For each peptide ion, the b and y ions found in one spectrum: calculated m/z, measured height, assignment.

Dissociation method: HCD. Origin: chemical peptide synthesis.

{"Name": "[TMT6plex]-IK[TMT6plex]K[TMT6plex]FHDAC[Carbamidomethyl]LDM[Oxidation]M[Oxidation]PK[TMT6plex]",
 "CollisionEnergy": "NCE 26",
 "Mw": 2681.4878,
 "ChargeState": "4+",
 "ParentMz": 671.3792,
 "mz": [237.1679, 310.6856, 376.2757, 384.2033, 441.7168, 447.9706, 473.3285, 486.3130, 498.2588, 509.9920, 563.3356, 601.0302, 602.9229, 620.3639, 639.3726, 688.3843, 728.9658, 737.3962, 764.4844, 767.3993, 844.4997, 882.4263, 901.0417, 958.5552, 995.5103, 1032.0729, 1105.5906, 1226.5781],
 "intensity": [160, 80, 80, 110, 50, 30, 1000, 210, 20, 40, 130, 170, 10, 120, 960, 740, 80, 680, 40, 50, 70, 60, 100, 270, 20, 110, 50, 20],
 "label": ["y2²⁺", "y3²⁺", "y1", "y4²⁺", "y5²⁺", "b5³⁺", "y2", "b6³⁺", "y6²⁺", "b7³⁺", "b8³⁺", "b9³⁺", "b4²⁺", "y3", "b10³⁺", "b11³⁺", "b6²⁺", "b12³⁺", "b7²⁺", "y4", "b8²⁺", "y5", "b9²⁺", "b10²⁺", "y6", "b11²⁺", "b12²⁺", "y8"]}

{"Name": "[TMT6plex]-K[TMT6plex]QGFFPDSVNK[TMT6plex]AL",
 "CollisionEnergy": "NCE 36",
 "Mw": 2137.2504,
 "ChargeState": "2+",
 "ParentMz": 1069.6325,
 "mz": [560.3969, 587.4281, 639.8660, 674.4398, 683.3820, 683.8820, 715.4867, 772.5081, 773.5082, 789.9377, 860.5403, 919.5765, 968.5666, 975.5672, 1004.0851, 1066.6450, 1072.6200, 1219.6884, 1278.7247, 1365.7567, 1366.7568, 1423.7783, 1464.8251, 1551.8369, 1578.8680],
 "intensity": [340, 1000, 200, 510, 90, 40, 410, 270, 140, 80, 780, 500, 520, 50, 280, 620, 590, 200, 720, 90, 80, 140, 80, 50, 80],
 "label": ["y3", "b1", "b7²⁺", "y4", "b8²⁺", "y10²⁺", "b2", "b3", "y5", "b10²⁺", "y6", "b4", "b11²⁺", "y7", "b12²⁺", "b5", "y8", "y9", "b7", "b8", "y10", "y11", "b9", "y12", "b10"]}

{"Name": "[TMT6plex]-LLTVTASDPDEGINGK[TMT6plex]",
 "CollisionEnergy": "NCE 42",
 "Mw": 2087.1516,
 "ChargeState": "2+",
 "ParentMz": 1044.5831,
 "mz": [343.2543, 376.2757, 433.2972, 456.3383, 547.3401, 557.3860, 656.4544, 660.4242, 717.4457, 757.5021, 846.4882, 915.5712, 961.5152, 1058.5680, 1173.5948],
 "intensity": [1000, 180, 300, 560, 280, 510, 160, 40, 110, 110, 100, 20, 20, 140, 10],
 "label": ["b1", "y1", "y2", "b2", "y3", "b3", "b4", "y4", "y5", "b5", "y6", "b7", "y7", "y8", "y9"]}

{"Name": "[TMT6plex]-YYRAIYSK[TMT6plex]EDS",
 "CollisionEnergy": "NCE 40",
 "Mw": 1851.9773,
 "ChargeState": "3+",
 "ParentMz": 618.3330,
 "mz": [106.0499, 221.0768, 350.1194, 356.7026, 392.2212, 393.2336, 448.7632, 530.2949, 556.2969, 573.8109, 707.3773, 712.3979, 730.8828, 752.4398, 783.4351, 794.4093, 896.5192, 957.4727, 1059.5825, 1070.5568, 1141.5939, 1146.6145],
 "intensity": [126, 105, 11, 1000, 200, 979, 116, 74, 505, 95, 263, 84, 84, 21, 63, 421, 53, 326, 53, 63, 84, 105],
 "label": ["y1", "y2", "y3", "b3²⁺", "b4²⁺", "b1", "b5²⁺", "b6²⁺", "b2", "b7²⁺", "y4", "b3", "y10²⁺", "b8²⁺", "b4", "y5", "b5", "y6", "b6", "y7", "y8", "b7"]}

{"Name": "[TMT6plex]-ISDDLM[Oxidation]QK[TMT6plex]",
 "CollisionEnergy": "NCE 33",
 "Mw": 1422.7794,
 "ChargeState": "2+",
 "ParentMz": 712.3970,
 "mz": [343.2543, 376.2757, 430.2863, 504.3343, 545.3132, 651.3697, 660.3402, 764.4538, 773.4243, 879.4807, 920.4597, 994.5077, 1048.5182, 1081.5397],
 "intensity": [560, 320, 130, 250, 680, 70, 1000, 210, 240, 170, 60, 30, 70, 210],
 "label": ["b1", "y1", "b2", "y2", "b3", "y3", "b4", "y4", "b5", "y5", "b6", "y6", "b7", "y7"]}

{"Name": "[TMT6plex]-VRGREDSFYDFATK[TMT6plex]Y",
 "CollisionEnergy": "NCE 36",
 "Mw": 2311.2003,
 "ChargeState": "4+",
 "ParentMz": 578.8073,
 "mz": [182.0812, 314.8488, 343.8595, 349.7348, 392.8823, 414.2561, 447.2367, 471.7696, 485.5790, 515.2856, 534.6019, 539.3391, 558.2809, 588.8198, 640.3867, 670.3514, 711.0494, 711.4238, 727.8649, 801.3991, 836.9177, 858.4922],
 "intensity": [110, 130, 20, 20, 30, 20, 50, 190, 1000, 30, 70, 260, 30, 70, 290, 50, 30, 110, 640, 100, 30, 10],
 "label": ["y1", "b6³⁺", "b7³⁺", "b4²⁺", "b8³⁺", "b5²⁺", "b9³⁺", "b6²⁺", "b10³⁺", "b7²⁺", "b11³⁺", "y2", "b12³⁺", "b8²⁺", "y3", "b9²⁺", "b14³⁺", "y4", "b10²⁺", "b11²⁺", "b12²⁺", "y5"]}

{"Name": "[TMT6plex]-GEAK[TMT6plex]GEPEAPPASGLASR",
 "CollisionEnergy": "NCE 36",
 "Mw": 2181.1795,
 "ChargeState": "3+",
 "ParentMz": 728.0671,
 "mz": [175.1190, 262.1510, 287.1917, 333.1881, 379.7114, 416.2343, 422.7683, 428.2378, 446.2722, 451.2790, 487.2714, 503.2936, 515.8003, 564.3267, 576.8040, 590.3256, 628.8480, 661.3628, 664.3665, 712.8929, 758.4155, 796.9379, 840.4539, 844.5293, 848.4650, 855.4683, 868.9646, 883.9836, 901.5507, 925.5067, 926.5054, 948.5048, 961.0252, 1004.5412, 1030.5934, 1055.5480, 1152.6007, 1256.6887, 1281.6433, 1327.7258, 1338.6648],
 "intensity": [150, 20, 30, 30, 80, 90, 100, 350, 10, 120, 40, 50, 1000, 100, 20, 80, 840, 70, 820, 130, 380, 50, 40, 30, 60, 750, 140, 90, 30, 50, 350, 30, 30, 120, 160, 60, 690, 100, 30, 140, 110],
 "label": ["y1", "y2", "b1", "y3", "y8²⁺", "b2", "b4²⁺", "y9²⁺", "y4", "b5²⁺", "b3", "y5", "b6²⁺", "b7²⁺", "y12²⁺", "y6", "b8²⁺", "y7", "b9²⁺", "b10²⁺", "y8", "b12²⁺", "b13²⁺", "b4", "y15²⁺", "y9", "b14²⁺", "y16²⁺", "b5", "b15²⁺", "y10", "y17²⁺", "b16²⁺", "b17²⁺", "b6", "y11", "y12", "b8", "y13", "b9", "y14"]}

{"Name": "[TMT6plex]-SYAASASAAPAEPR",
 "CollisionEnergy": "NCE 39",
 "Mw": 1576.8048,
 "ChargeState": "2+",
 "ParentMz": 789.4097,
 "mz": [175.1190, 272.1717, 317.2022, 401.2143, 480.2656, 551.3027, 569.3042, 622.3398, 640.3413, 709.3718, 711.3784, 798.4105, 867.4410, 869.4476, 938.4781, 956.4796, 1009.5152, 1027.5167, 1098.5538, 1177.6051, 1261.6172, 1306.6477, 1403.7004],
 "intensity": [130, 1000, 220, 20, 200, 210, 110, 180, 50, 130, 40, 70, 140, 60, 150, 110, 230, 100, 90, 20, 80, 50, 20],
 "label": ["y1", "y2", "b1", "y3", "b2", "b3", "y5", "b4", "y6", "b5", "y7", "y8", "b7", "y9", "b8", "y10", "b9", "y11", "y12", "b11", "y13", "b12", "b13"]}

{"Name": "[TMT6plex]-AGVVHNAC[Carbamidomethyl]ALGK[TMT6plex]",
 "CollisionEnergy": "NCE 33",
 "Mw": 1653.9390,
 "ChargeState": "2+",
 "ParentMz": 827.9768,
 "mz": [301.2073, 358.2288, 376.2757, 404.2374, 433.2972, 439.7559, 457.2972, 519.7712, 546.3813, 550.2976, 555.2898, 556.3656, 599.8318, 617.4184, 649.3660, 677.8768, 693.4245, 777.4490, 807.4675, 848.4861, 878.5046, 962.5291, 1038.5352, 1099.5880, 1109.5724, 1198.6564, 1222.6564, 1279.6779, 1354.7462],
 "intensity": [240, 260, 220, 10, 630, 30, 1000, 40, 280, 150, 60, 1000, 80, 210, 20, 130, 400, 300, 330, 370, 160, 430, 80, 510, 90, 220, 130, 40, 70],
 "label": ["b1", "b2", "y1", "b6²⁺", "y2", "b7²⁺", "b3", "b8²⁺", "y3", "y8²⁺", "b9²⁺", "b4", "y9²⁺", "y4", "y10²⁺", "y11²⁺", "b5", "y5", "b6", "y6", "b7", "y7", "b8", "y8", "b9", "y9", "b10", "b11", "y11"]}

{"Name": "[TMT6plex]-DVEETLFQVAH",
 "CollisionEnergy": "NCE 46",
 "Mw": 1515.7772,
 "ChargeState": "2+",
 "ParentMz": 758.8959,
 "mz": [156.0768, 227.1139, 326.1823, 345.1971, 444.2656, 573.3082, 702.3508, 803.3984, 916.4825, 1063.5509, 1191.6095],
 "intensity": [1000, 260, 30, 290, 160, 260, 350, 450, 190, 50, 20],
 "label": ["y1", "y2", "y3", "b1", "b2", "b3", "b4", "b5", "b6", "b7", "b8"]}